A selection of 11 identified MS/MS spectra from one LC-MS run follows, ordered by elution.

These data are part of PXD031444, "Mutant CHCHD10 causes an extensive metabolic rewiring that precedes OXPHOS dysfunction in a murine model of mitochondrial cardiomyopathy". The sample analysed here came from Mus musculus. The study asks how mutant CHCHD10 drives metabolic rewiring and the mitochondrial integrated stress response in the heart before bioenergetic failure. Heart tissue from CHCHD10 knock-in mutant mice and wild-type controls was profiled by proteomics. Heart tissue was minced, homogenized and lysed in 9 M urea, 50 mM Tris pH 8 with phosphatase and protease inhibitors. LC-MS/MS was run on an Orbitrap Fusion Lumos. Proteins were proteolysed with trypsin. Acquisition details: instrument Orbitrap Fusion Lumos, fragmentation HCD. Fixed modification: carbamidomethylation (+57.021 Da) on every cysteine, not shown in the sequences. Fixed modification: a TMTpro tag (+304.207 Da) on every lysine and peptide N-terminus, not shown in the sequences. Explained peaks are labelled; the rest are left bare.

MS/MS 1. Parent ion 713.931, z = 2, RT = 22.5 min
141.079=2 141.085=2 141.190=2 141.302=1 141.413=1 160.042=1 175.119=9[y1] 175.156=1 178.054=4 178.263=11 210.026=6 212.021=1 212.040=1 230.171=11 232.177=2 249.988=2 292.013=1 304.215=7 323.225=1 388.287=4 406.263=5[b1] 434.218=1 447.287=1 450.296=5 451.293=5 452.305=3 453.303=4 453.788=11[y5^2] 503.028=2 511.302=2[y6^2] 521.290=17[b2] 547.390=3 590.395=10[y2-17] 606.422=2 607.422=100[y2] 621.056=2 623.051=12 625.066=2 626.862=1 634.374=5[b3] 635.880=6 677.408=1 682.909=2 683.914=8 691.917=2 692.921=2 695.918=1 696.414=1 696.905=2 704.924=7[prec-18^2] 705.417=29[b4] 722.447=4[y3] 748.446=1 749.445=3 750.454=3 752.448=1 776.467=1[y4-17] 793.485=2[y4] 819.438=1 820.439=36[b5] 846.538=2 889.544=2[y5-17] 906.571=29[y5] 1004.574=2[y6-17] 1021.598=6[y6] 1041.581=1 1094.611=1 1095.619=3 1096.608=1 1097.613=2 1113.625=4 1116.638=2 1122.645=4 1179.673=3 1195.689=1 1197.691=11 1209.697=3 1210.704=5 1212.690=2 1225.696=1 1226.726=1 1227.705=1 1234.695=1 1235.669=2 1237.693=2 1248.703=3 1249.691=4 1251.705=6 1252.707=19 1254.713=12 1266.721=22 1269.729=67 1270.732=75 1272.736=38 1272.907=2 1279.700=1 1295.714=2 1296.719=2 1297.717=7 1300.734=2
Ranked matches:
  TDLADKR (0.99)
Mods: only the fixed ones | Calculated monoisotopic mass: 1425.8437 Da

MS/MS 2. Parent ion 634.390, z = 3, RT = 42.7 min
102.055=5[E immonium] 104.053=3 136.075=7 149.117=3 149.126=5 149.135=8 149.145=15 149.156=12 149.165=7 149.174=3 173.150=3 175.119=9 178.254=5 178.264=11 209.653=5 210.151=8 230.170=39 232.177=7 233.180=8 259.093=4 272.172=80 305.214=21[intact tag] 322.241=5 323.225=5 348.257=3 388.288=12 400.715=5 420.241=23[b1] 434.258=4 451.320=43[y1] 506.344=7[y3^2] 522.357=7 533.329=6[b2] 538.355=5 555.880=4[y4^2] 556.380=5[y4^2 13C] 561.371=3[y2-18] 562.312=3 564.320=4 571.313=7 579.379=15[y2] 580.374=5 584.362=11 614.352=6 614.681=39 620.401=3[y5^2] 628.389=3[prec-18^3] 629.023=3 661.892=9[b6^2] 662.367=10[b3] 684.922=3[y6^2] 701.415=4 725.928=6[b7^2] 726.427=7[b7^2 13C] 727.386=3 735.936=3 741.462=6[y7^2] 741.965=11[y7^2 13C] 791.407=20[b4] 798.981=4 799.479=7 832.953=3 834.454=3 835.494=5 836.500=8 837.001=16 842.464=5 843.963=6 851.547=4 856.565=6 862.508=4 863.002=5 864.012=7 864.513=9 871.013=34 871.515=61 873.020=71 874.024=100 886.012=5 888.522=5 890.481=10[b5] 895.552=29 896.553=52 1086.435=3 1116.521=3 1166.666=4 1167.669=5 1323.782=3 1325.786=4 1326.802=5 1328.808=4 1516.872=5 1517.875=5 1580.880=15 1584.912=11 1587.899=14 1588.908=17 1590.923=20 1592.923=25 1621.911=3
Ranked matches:
  DLEEVKQK (0.90)
Mods: only the fixed ones | Calculated monoisotopic mass: 1900.1451 Da

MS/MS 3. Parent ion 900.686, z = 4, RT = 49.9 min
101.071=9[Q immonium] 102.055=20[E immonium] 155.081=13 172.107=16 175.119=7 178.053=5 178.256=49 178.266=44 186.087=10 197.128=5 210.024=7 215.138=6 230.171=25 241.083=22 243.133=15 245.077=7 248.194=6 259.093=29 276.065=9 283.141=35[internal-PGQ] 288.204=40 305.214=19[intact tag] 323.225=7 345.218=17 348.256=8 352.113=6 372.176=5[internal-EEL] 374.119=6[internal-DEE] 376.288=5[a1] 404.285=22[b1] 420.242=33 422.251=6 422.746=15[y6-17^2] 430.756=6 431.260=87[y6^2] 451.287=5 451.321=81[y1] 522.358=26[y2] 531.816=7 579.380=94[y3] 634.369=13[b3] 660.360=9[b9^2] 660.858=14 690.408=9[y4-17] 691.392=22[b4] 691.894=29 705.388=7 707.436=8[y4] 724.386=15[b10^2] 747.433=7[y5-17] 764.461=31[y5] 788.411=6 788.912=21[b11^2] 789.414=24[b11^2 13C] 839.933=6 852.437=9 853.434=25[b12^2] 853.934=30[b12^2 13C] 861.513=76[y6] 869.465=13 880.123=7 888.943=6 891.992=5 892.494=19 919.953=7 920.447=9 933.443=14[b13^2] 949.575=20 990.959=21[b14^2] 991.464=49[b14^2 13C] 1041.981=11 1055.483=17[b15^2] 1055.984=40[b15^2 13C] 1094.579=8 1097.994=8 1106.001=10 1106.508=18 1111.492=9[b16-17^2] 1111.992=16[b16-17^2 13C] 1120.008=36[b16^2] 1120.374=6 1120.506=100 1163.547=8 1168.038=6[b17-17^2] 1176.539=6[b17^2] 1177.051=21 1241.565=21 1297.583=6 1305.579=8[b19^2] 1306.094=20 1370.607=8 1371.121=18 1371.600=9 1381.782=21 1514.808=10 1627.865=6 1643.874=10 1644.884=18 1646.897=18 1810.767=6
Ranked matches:
  VTEGTIREEQEECDEELEEEPGQGAK (0.99)
Mods: only the fixed ones | Calculated monoisotopic mass: 3598.7078 Da

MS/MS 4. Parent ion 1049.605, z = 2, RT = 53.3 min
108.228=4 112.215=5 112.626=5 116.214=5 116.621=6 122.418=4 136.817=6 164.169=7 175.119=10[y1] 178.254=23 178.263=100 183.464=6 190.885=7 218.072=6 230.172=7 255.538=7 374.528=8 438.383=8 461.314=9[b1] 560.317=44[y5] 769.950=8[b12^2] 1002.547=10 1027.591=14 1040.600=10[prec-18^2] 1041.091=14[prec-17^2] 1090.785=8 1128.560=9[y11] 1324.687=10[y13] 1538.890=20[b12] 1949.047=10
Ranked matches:
  RVTIPVPAGVEDGQTVR (0.90)
Mods: only the fixed ones | Calculated monoisotopic mass: 2097.1867 Da

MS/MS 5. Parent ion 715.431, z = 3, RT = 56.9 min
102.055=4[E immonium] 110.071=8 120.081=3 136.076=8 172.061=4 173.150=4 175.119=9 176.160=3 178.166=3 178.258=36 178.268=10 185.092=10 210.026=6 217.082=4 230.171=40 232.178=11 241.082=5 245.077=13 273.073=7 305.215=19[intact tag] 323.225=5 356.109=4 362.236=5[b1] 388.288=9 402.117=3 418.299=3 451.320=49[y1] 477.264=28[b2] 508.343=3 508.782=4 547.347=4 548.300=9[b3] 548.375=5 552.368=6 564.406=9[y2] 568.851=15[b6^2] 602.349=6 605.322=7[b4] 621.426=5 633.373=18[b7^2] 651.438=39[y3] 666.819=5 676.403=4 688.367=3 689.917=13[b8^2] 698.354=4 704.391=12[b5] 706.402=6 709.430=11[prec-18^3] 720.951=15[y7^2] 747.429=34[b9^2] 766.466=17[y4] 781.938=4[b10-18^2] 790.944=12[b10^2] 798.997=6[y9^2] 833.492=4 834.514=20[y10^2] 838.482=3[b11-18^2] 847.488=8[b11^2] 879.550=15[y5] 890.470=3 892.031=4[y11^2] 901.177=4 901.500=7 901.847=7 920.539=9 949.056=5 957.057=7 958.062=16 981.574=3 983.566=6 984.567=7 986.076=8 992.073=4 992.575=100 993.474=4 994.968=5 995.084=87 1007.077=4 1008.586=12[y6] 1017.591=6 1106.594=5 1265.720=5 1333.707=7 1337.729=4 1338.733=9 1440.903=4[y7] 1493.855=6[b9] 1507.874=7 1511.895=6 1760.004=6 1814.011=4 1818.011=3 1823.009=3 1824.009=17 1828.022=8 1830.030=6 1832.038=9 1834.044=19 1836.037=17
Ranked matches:
  GDAGVKELDSLK (0.99)
Mods: only the fixed ones | Calculated monoisotopic mass: 2143.2670 Da

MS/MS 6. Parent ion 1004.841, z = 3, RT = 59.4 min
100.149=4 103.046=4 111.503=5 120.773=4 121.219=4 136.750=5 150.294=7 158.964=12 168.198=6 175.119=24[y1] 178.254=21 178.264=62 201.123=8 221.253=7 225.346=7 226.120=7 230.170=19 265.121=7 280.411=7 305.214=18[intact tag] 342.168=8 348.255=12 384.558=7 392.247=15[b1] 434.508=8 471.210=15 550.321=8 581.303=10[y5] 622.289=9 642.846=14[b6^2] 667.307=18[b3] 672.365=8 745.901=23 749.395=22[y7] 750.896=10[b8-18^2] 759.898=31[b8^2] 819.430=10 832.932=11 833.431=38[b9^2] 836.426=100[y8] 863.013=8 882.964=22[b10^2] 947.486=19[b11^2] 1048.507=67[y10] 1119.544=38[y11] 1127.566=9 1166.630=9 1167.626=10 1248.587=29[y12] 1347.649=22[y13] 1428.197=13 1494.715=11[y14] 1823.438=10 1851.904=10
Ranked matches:
  SCDKGQSFFVEAPDSPATAAYR (0.99)
Mods: only the fixed ones | Calculated monoisotopic mass: 3011.4944 Da

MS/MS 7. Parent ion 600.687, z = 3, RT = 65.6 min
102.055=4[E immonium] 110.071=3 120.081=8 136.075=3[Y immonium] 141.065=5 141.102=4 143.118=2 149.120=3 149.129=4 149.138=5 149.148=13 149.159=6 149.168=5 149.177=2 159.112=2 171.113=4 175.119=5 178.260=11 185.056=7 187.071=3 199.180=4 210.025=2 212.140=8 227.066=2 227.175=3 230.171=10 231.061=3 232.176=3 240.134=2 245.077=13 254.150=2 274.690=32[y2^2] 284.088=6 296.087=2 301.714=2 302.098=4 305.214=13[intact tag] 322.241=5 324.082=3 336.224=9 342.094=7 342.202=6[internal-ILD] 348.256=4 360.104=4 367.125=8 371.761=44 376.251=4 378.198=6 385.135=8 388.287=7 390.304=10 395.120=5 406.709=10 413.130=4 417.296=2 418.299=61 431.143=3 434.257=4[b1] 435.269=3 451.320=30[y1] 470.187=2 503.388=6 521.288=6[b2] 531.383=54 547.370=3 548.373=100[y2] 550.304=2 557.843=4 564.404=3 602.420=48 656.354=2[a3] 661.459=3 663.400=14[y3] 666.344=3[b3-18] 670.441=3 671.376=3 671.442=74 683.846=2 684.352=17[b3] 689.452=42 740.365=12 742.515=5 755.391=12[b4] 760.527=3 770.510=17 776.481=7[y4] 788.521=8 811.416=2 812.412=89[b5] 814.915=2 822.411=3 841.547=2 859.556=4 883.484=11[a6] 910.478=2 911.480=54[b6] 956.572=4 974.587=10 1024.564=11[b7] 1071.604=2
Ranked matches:
  ESYAGVILDPK (0.99)
Mods: only the fixed ones | Calculated monoisotopic mass: 1799.0326 Da

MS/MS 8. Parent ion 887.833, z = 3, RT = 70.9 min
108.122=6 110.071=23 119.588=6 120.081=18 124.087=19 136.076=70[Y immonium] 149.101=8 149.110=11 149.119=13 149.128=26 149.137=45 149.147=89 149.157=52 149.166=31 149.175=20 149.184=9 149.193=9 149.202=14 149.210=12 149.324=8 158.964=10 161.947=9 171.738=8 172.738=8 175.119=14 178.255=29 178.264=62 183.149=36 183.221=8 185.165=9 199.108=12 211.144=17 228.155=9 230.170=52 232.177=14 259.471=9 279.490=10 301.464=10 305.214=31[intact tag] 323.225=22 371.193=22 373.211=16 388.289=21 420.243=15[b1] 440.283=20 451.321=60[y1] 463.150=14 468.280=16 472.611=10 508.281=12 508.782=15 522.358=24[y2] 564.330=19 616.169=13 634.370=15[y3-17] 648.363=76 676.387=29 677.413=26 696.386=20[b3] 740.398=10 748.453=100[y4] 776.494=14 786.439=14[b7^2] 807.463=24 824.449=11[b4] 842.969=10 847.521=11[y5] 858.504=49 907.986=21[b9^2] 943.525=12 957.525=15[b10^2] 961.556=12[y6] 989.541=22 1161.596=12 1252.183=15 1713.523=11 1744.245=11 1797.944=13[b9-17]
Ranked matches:
  DLYQEWKENVPEAK (0.99)
Mods: only the fixed ones | Calculated monoisotopic mass: 2660.4632 Da

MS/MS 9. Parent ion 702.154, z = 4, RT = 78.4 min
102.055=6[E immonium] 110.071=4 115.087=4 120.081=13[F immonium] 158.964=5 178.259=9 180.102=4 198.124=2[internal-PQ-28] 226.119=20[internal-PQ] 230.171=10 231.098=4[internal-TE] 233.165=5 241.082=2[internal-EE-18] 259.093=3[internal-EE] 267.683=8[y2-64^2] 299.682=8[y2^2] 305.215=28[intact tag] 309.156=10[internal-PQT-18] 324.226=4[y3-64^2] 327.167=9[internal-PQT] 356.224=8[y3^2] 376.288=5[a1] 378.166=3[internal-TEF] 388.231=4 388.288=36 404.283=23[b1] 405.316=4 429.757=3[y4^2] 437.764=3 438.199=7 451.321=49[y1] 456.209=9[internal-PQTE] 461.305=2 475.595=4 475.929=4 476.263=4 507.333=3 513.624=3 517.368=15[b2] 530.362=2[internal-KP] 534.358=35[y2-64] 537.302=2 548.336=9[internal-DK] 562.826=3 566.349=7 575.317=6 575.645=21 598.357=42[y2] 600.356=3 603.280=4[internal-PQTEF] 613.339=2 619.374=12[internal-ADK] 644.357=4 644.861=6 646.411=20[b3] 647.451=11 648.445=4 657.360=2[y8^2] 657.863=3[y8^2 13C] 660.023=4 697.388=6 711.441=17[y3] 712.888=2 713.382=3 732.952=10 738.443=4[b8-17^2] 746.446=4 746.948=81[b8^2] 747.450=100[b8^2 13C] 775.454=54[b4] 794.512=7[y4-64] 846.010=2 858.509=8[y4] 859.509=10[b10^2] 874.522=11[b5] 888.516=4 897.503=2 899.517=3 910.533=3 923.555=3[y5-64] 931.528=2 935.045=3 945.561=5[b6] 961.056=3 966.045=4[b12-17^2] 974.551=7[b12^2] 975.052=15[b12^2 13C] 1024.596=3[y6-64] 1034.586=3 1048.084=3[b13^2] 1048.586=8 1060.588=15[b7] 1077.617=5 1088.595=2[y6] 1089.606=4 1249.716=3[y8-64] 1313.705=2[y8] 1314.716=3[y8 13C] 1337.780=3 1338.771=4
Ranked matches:
  VLEEVADKPQTEFLM[Oxidation]K (0.99)
Mods: oxidation on M15 | Calculated monoisotopic mass: 2804.5816 Da

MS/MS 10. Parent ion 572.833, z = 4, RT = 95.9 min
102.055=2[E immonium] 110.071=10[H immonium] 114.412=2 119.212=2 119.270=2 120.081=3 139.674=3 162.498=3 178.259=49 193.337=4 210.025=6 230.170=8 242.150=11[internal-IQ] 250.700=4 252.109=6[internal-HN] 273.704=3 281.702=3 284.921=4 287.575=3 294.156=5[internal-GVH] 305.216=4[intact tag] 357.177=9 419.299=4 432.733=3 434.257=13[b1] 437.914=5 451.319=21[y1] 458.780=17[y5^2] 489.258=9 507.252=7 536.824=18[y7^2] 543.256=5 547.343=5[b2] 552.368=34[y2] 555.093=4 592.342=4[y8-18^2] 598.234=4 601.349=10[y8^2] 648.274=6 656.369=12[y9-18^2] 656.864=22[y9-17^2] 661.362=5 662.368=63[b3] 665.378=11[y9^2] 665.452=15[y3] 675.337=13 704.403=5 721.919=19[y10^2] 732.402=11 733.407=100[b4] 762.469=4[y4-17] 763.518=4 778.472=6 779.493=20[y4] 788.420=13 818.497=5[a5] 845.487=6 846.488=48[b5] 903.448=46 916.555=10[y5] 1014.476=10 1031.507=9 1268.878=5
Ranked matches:
  ELDAIIQEGVHNITK (0.99)
Mods: only the fixed ones | Calculated monoisotopic mass: 2287.3033 Da

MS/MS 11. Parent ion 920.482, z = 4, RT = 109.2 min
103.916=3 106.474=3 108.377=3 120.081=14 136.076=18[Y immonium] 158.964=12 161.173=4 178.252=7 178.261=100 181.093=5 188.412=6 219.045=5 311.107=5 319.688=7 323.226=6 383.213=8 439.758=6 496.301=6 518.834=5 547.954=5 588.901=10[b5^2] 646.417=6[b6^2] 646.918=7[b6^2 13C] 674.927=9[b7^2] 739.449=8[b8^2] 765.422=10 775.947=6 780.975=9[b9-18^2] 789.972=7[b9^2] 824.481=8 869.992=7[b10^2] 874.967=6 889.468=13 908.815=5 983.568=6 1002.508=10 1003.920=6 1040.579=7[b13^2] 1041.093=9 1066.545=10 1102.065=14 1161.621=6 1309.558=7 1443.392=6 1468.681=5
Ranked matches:
  KQVVIDGETCLLDILDTAGQEEYSAM[Oxidation]R (0.90)
Mods: oxidation on M26 | Calculated monoisotopic mass: 3677.8778 Da